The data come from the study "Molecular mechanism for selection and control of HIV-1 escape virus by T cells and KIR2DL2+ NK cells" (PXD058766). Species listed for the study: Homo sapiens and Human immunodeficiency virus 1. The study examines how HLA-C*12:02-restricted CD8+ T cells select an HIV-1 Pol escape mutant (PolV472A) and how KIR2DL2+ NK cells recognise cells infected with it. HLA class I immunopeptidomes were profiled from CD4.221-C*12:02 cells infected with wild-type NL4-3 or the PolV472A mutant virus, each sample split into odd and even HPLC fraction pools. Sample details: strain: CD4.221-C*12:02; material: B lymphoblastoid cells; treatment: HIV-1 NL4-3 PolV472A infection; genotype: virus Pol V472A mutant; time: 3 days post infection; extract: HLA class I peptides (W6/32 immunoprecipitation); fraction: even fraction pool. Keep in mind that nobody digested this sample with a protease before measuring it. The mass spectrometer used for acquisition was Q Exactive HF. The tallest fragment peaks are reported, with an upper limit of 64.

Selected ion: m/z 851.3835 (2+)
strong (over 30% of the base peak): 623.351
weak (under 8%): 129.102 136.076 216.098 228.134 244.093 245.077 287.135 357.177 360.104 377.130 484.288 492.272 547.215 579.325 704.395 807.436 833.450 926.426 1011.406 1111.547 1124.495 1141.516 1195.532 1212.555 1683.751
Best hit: QSAYDGKDYIALNED
Certainty: 0.90
PTMs: none
Formula: C73H108N18O29
Calculated mass: 1700.7530 Da
Explained intensity: 13%
Backbone bonds with an ion: 5 of 14
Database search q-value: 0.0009
Source protein: HLA class I histocompatibility antigen, C alpha chain (HLA-C, P10321)
Order not shown by the fragments: Q1-S2, Y4-I10, N13-D15
What each peak is:
| m/z | ion |
|---|---|
| 136.076 | Imm-Y |
| 216.098 | b2 |
| 245.077 | y2-H2O |
| 287.135 | b3 |
| 360.104 | y3-NH3 |
| 377.130 | y3 |
| 547.215 | b5-H2O |
| 1011.406 | b9-NH3 |
| 1124.495 | b10-NH3 |
| 1141.516 | b10 |
| 1195.532 | b11-NH3 |
| 1212.555 | b11 |